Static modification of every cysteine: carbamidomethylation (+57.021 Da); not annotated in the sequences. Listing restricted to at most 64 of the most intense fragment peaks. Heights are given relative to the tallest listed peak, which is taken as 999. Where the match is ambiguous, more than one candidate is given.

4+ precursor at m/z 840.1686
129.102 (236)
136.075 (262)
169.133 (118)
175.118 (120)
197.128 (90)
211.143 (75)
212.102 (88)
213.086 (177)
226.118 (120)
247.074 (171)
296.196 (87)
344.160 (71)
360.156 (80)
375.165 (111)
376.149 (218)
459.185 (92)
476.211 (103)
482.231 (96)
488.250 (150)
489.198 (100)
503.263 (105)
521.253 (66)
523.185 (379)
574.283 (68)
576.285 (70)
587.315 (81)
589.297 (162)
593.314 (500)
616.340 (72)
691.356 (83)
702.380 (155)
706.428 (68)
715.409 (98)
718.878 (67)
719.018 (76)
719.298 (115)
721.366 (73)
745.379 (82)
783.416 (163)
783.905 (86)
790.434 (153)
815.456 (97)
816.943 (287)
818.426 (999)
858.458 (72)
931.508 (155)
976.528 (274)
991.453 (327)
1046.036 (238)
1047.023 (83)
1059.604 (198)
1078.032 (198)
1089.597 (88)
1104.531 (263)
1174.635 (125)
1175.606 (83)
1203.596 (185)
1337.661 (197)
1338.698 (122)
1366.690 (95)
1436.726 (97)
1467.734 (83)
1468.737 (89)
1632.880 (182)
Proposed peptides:
- MDLEKPNYIVPDYM[Oxidation]PVVYDKLPQPPSHR (99%)
Modified residues: oxidation on M14 | Elemental formula: C153H233N37O44S2 | Calculated mass: 3356.6574 Da | Protein: Cytoplasmic dynein 1 heavy chain 1 (DYNC1H1, Q14204) | Residues: 3113-3140 | Organism: Homo sapiens
Fragment ions:
175.118	y1
593.314	y5
721.366	y6
818.426	y7
931.508	y8
1059.604	y9
1174.635	y10
718.878	y12²⁺
1632.880	y14
816.943	y14²⁺
1078.032	y18²⁺
719.018	y18³⁺
247.074	b2
360.156	b3
489.198	b4
991.453	b8
1104.531	b9
1203.596	b10
576.285	y5-NH3
1046.036	y18-CH4SO²⁺
1175.606	y20-NH3²⁺
169.133	int(VP-CO)
197.128	int(VP)
211.143	int(LP)
212.102	int(PN)
213.086	int(PD)
226.118	int(PQ)
296.196	int(PVV)
344.160	int(M[Oxidation]PV)
375.165	int(PNY)
376.149	int(PDY)
488.250	int(PNYI)
503.263	int(KPNY)
523.185	int(PDYM[Oxidation])
574.283	int(PVVYD)
587.315	int(PNYIV)
702.380	int(PVVYDK)
136.075	imm. Y

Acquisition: Organism(s): Homo sapiens. Sample details: clinical group: histologically normal; time: adult; material: spinal cord; extract: basic reversed-phase peptide fractionation; method: basic reversed-phase fractionation, LTQ Orbitrap Elite; fraction: 21. Proteins were subjected to digestion with trypsin. The spectra were recorded with HCD fragmentation.